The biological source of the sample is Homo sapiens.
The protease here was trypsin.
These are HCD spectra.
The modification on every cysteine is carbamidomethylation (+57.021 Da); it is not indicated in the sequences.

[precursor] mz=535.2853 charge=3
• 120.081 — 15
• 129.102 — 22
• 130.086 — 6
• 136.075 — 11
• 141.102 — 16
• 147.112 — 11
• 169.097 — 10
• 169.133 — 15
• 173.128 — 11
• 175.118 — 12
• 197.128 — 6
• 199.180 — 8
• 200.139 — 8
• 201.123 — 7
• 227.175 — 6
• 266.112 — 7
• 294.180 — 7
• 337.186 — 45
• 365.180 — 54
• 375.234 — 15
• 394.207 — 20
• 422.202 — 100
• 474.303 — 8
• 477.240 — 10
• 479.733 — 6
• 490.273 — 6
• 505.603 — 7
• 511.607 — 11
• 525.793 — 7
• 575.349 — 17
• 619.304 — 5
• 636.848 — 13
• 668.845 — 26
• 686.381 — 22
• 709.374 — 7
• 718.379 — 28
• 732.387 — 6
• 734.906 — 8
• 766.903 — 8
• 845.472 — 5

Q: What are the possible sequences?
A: APVSREELM[+15.9949]TVLSR - very high, 99%

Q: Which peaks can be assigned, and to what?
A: {"175.118": "y_1", "375.234": "y_3", "474.303": "y_4", "575.349": "y_5", "668.845": "y_11++", "718.379": "y_12++", "766.903": "y_13++", "511.607": "y_13+++", "169.097": "b_2", "636.848": "y_11-CH4SO++", "686.381": "y_12-CH4SO++", "709.374": "y_12-H2O++", "734.906": "y_13-CH4SO++", "337.186": "b_4-H2O", "141.102": "a_2"}